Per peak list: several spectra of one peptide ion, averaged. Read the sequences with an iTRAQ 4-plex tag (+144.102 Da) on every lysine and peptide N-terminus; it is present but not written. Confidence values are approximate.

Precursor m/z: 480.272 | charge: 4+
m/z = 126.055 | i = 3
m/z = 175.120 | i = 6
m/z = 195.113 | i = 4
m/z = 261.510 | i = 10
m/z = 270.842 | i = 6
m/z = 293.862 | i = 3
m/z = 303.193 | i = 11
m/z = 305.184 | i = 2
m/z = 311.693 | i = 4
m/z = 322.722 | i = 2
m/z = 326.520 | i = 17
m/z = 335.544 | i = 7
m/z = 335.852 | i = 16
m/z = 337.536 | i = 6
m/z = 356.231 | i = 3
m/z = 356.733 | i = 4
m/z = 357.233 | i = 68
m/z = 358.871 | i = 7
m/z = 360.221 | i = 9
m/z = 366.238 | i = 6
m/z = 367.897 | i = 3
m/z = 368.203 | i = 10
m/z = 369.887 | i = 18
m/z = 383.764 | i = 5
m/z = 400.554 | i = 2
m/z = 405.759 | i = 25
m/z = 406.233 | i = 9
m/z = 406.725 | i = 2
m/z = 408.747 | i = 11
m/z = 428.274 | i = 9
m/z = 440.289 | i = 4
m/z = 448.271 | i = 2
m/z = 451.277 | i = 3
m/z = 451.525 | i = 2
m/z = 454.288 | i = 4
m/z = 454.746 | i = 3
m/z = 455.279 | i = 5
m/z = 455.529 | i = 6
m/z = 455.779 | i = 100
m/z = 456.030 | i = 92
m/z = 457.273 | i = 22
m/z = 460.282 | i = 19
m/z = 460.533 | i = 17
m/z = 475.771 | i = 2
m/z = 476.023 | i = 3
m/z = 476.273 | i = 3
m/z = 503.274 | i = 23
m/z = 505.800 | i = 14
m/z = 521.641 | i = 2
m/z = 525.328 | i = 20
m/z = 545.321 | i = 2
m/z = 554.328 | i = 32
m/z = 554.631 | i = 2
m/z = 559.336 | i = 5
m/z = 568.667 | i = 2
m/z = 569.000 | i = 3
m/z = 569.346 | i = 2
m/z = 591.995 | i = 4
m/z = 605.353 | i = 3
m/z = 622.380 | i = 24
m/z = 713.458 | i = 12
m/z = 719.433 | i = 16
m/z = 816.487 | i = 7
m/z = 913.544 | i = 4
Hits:
* IGGKS[Phospho]PPPPPPPPRR [firm]
Mods: phosphorylation on S5; Formula: C79[13C]6H141N24[15N]2O22P; Calculated monoisotopic mass: 1917.0593 Da; Intensity explained: 73%; Bonds covered: 10 of 14; Source protein: Sickle tail protein (Skt, A2AQ25); Position in protein: 1045-1059
Fragment annotation: 175.120 y1+; 195.113 int(PP); 305.184 y8+++; 311.693 y5++; 322.722 b4++; 337.536 y9+++; 357.233 b5-H3PO4++; 360.221 y6++; 369.887 y10+++; 405.759 b6-H3PO4++; 408.747 y7++; 428.274 y3+; 448.271 int(PPPR); 454.288 b7-H3PO4++; 454.746 b6++; 455.779 precursor-H3PO4++++; 456.030 precursor-H3PO4++++ isotope; 457.273 y8++; 475.771 precursor-H2O++++; 476.023 precursor-H2O++++ isotope; 476.273 precursor-H2O++++ 2nd isotope; 503.274 b7++; 505.800 y9++; 525.328 y4+; 545.321 int(PPPPR); 554.328 y10++; 605.353 y5-NH3+; 622.380 y5+; 713.458 b5-H3PO4+; 719.433 y6+; 816.487 y7+; 913.544 y8+

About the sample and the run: The material is from Mus musculus. Precursor fragmentation: HCD.